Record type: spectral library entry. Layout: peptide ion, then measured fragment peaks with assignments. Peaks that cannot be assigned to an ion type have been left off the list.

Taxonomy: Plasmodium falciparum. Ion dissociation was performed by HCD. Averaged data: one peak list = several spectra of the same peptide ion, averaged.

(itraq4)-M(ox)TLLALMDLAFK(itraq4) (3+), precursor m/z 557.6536
104.053 22 M immonium
145.109 14 intact tag
157.134 6 LA-CO internal
185.129 8 LA internal
201.124 10 DL-CO internal
219.080 3 MD-CO internal
229.119 8 DL internal
247.076 16 MD internal
291.216 82 y1
292.146 4 b1
360.160 13 LMD internal
393.193 6 b2
429.259 3 LALM internal
431.199 4 ALMD internal
438.285 89 y2
442.279 4 b3-CH4SO
478.281 6 a3
506.278 22 b3
509.323 64 y3
555.364 6 b4-CH4SO
591.369 5 a4
619.364 48 b4
622.408 17 y4
626.403 14 b5-CH4SO
690.401 100 b5
691.394 26 b5 iso1
737.434 22 y5
739.488 5 b6-CH4SO
803.485 34 b6
804.474 10 b6 iso1
805.488 3 b6 iso2
868.478 7 y6
985.555 6 b8-CH4SO
1049.553 19 b8
Assignment confidence: near certain

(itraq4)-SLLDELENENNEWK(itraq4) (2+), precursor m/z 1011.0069
145.109 29 intact tag
159.092 15 W immonium
201.124 14 LD-CO internal
204.146 7 a1
215.140 7 EL-CO internal
216.099 6 EN-CO internal
217.083 6 DE-CO internal
226.082 5 EN-H2O internal
229.093 5 NN internal
229.119 9 LD internal
232.141 37 b1
243.134 20 EL internal
244.094 18 EN internal
245.078 5 DE internal
291.215 100 y1
317.230 8 a2
345.226 49 b2
430.316 18 a3
458.312 40 b3
477.296 57 y2
573.338 74 b4
588.326 7 y3-H2O
606.339 6 y3
674.388 9 a5
702.382 61 b5
720.383 16 y4
815.468 18 b6
817.403 7 y5-NH3
834.422 20 y5
944.505 8 b7
1058.538 8 b8
1077.502 22 y7
1188.541 6 y8-H2O
1206.546 8 y8
1207.548 9 y8 iso1
1302.598 5 y9-NH3
1319.632 6 y9
1320.634 6 y9 iso1
1430.674 7 y10-H2O
1448.685 8 y10
1563.710 18 y11
Assignment confidence: near certain

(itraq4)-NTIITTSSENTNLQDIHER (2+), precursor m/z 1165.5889
110.072 9 H immonium
145.108 11 intact tag
175.120 20 y1
231.159 3 a1
251.152 3 IH internal
259.154 30 b1
267.109 3 HE internal
287.136 1 y2-NH3
304.163 5 y2
332.207 8 a2
342.191 21 b2-H2O
360.202 84 b2
380.194 2 IHE internal
424.194 5 y3-NH3
441.222 16 y3
445.291 32 a3
455.276 20 b3-H2O
473.286 100 b3
537.282 2 y4-NH3
554.307 62 y4
558.376 8 a4
568.361 2 b4-H2O
586.371 57 b4
652.307 2 y5-NH3
669.333 13 y5
669.407 25 b5-H2O
687.421 8 b5
770.452 4 b6-H2O
788.469 2 b6
797.391 8 y6
857.485 2 b7-H2O
910.480 9 y7
944.521 2 b8-H2O
1007.497 3 y8-NH3
1024.517 8 y8
1073.563 2 b9-H2O
1107.550 2 y9-H2O
1125.566 2 y9
1157.078 5 p-NH3++
1222.591 3 y10-NH3
1239.614 13 y10
1368.660 9 y11
1455.687 11 y12
1525.688 3 y13-NH3
1542.719 13 y13
1626.750 2 y14-NH3
1643.768 9 y14
1744.814 16 y15
1840.869 2 y16-NH3
1857.909 3 y16
Assignment confidence: near certain

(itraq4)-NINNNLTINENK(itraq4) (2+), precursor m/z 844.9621
145.109 72 intact tag
200.140 7 IN-CO internal
201.099 4 NN-CO internal
216.099 9 NE-CO internal
226.083 7 NE-H2O internal
228.135 10 IN internal
229.094 27 NN internal
231.158 14 a1
244.094 8 NE internal
259.153 88 b1
291.216 100 y1
342.179 5 INN internal
343.137 8 NNN internal
344.243 12 a2
388.233 13 y2-NH3
405.260 51 y2
456.222 5 INNN internal
458.286 5 a3
516.292 13 y3-H2O
534.303 16 y3
630.334 4 y4-H2O
631.320 10 y4-NH3
648.347 41 y4
686.376 5 a5
697.343 10 b5-NH3
714.369 25 b5
744.408 7 y5-NH3
761.431 18 y5
827.454 14 b6
836.455 14 p-NH3++
862.480 21 y6
975.563 10 y7
1089.610 5 y8
Assignment confidence: near certain

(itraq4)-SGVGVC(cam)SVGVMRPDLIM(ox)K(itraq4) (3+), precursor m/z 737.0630
133.044 10 C(cam) immonium
145.108 38 intact tag
204.146 7 a1
232.141 13 b1
289.164 9 b2
291.216 62 y1
360.238 28 a3
374.254 23 y2-CH4SO
388.233 27 b3
438.252 7 y2
445.255 25 b4
516.330 9 a5
544.323 14 b5
600.423 18 y4-CH4SO
667.354 7 b12++
715.734 100 p-CH4SO+++
773.388 22 b14++
791.387 6 b7
801.439 19 y13-CH4SO++
812.504 14 y6-CH4SO
833.440 6 y13++
879.485 26 y15-CH4SO++
911.483 9 y15++
947.474 7 b9
1255.740 6 y10-CH4SO
Assignment confidence: near certain